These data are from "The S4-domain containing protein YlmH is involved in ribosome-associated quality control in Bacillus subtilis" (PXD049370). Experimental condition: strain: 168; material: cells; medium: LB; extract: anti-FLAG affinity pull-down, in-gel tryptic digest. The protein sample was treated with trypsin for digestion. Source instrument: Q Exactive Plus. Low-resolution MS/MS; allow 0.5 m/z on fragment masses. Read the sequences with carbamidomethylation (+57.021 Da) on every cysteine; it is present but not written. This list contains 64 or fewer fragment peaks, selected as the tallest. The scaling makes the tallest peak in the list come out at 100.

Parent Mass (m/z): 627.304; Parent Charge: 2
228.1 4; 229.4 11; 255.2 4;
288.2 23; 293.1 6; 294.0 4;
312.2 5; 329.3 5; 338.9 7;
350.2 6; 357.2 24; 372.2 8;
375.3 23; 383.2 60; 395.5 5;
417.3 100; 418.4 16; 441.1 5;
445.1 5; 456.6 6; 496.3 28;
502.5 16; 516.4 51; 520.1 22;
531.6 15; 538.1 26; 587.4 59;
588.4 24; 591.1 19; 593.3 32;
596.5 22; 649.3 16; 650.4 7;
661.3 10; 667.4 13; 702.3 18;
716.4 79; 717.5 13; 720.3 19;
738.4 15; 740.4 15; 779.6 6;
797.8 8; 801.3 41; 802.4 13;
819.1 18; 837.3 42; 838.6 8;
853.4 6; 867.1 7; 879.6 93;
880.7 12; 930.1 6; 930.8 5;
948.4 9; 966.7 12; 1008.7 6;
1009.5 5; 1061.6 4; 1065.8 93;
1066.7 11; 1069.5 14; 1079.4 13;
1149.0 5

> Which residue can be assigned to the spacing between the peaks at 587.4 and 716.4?
A residue mass of 129.0, that of glutamate (E), matches the observed gap of 129.0.

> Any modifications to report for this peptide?
No, there is none to report.

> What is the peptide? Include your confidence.
STGEYEAVELR
Estimated probability: 0.99

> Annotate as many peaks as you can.
- 228.1: b3-H2O+
- 288.2: y2+
- 357.2: b4-H2O+
- 375.3: b4+
- 417.3: y3+
- 418.4: y3+ isotope
- 516.4: y4+
- 587.4: y5+
- 588.4: y5+ isotope
- 649.3: b6-H2O+
- 650.4: b6-H2O+ isotope
- 667.4: b6+
- 716.4: y6+
- 717.5: y6+ isotope
- 720.3: b7-H2O+
- 738.4: b7+
- 837.3: b8+
- 879.6: y7+
- 880.7: y7+ isotope
- 948.4: b9-H2O+
- 1061.6: b10-H2O+
- 1065.8: y9+
- 1066.7: y9+ isotope

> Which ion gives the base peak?
m/z 417.3 = y3+; the last 3 residues (ELR), charge 1+.